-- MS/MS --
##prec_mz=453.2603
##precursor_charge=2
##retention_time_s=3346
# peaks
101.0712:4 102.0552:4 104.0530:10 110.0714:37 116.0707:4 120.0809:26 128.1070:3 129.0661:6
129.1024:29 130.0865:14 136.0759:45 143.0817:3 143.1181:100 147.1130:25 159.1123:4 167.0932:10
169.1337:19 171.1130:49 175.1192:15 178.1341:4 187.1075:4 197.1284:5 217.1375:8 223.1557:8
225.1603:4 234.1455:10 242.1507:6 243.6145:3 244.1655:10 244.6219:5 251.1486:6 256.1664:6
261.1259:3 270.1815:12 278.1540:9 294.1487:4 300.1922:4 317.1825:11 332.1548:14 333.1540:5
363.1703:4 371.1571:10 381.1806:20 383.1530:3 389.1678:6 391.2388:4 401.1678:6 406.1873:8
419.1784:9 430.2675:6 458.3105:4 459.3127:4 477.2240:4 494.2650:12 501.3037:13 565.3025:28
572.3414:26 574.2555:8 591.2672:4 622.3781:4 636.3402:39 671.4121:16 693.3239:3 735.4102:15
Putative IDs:
#1 GIVAAIM(+15.99)SK (secure)
Mods: oxidation on M7 | Monoisotopic mass: 904.5052 Da | Mass error: +0.9 ppm | Explained intensity: 57% | Bond coverage: 7 of 8 | Observed mass: 904.506 Da | Order not shown by the fragments: G1-I2
Peak annotations:
  104.0530 imm M
  129.1024 y1-H2O
  130.0865 y1-NH3
  143.0817 internal AA
  143.1181 a2
  147.1130 y1
  171.1130 b2
  234.1455 y2
  242.1507 internal VAA
  256.1664 internal AAI
  261.1259 internal IM(+15.99)
  270.1815 b3
  317.1825 y3-CH4SO
  363.1703 y3-H2O
  381.1806 y3
  430.2675 y4-CH4SO
  494.2650 y4
  501.3037 y5-CH4SO
  565.3025 y5
  572.3414 y6-CH4SO
  636.3402 y6
  671.4121 y7-CH4SO
  735.4102 y7

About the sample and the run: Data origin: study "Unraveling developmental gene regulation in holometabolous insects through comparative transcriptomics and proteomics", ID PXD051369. This one is from Bombyx mori. Sample conditions: material: whole animal; time: egg, freshly laid (white); stage: egg. Digestion: trypsin. The spectra come from Orbitrap Exploris 480, and fragmentation was by HCD.